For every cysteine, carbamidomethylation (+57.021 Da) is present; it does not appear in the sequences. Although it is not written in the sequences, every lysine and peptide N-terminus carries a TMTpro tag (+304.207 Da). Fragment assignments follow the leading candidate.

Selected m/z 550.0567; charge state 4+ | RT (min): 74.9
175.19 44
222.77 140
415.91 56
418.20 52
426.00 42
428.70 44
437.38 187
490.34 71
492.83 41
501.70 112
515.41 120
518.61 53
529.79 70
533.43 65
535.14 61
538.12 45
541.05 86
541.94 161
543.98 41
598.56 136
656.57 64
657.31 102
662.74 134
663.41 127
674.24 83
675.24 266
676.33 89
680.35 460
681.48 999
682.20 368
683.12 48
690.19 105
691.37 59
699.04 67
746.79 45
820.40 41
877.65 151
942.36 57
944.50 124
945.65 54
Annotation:
175.19	y1
222.77	y3²⁺
418.20	b1
426.00	b2²⁺
437.38	y7²⁺
490.34	b3²⁺
492.83	y8-H2O²⁺
501.70	y8²⁺
598.56	b5²⁺
662.74	b6²⁺
674.24	y11²⁺
675.24	b12³⁺
877.65	b10²⁺
Candidate peptides: {"LKESEEANEDLRR": "secure"}
Mods: only the fixed ones
Formula: C80[13C]14H159N23[15N]4O32
Calculated monoisotopic mass: 2196.1996 Da
Precursor mass error: -0.8 ppm
Matched intensity: 29%
Bond coverage: 7 of 12
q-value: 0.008
Species: Homo sapiens
Measured neutral mass: 2196.198 Da

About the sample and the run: Sample from Homo sapiens. Sample conditions: strain: HEK293A; material: cells; extract: streptavidin pulldown of biotinylated proteins; multiplexed conditions: Galphaq(Q209L)-TurboID, Galphaq(wild type)-TurboID, TurboID-CaaX control. Cleavage enzyme: trypsin. Note that the data were acquired on Orbitrap Fusion with CID fragmentation. Fragment masses are of low resolution, good to about 0.5 m/z.